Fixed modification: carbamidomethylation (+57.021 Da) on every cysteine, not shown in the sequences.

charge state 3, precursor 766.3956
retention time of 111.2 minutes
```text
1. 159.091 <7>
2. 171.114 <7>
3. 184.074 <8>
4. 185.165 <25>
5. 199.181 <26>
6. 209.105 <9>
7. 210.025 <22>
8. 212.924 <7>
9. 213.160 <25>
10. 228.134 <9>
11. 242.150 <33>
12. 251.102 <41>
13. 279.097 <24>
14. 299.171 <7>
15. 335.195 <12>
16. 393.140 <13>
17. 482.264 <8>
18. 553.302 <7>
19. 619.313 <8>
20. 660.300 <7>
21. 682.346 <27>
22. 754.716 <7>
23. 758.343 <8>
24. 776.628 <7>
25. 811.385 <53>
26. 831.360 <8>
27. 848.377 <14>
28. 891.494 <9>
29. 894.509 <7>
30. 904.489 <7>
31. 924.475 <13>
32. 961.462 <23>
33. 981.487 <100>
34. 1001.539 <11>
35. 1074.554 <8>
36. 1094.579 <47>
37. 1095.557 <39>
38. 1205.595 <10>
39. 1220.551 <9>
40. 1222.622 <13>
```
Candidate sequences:
  DYNLNDILLQLGIEEAFTSK via the M+1 peak [0.90]
PTMs: none; Formula: C103H162N24O35; Intensity explained: 66%; Backbone bonds with an ion: 13 of 19; Protein: Alpha-1-antichymotrypsin (SERPINA3, P01011); Precursor neutral mass: 2296.165 Da (M+1 peak)
Matched peaks: int LG at 171.114 | int NL at 228.134 | int LQ at 242.150 | a2 at 251.102 | b2 at 279.097 | int QLG at 299.171 | y3 at 335.195 | b3 at 393.140 | y4 at 482.264 | y5 at 553.302 | y6 at 682.346 | y7 at 811.385 | b7-NH3 at 831.360 | b7 at 848.377 | y8 at 924.475 | b8 at 961.462 | y9 at 981.487 | b9 at 1074.554 | y10 at 1094.579 | y11-NH3 at 1205.595 | y11 at 1222.622

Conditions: The material is from Homo sapiens. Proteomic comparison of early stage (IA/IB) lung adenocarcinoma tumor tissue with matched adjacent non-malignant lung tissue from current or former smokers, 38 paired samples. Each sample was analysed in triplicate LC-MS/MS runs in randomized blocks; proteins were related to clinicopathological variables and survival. Conditions of this sample: material: lung tissue; clinical group: adjacent non-malignant lung tissue; method: nanoLC-MS/MS, Q Exactive Plus, data-dependent, label-free. Proteins were proteolysed with trypsin. Fragmentation mode: HCD.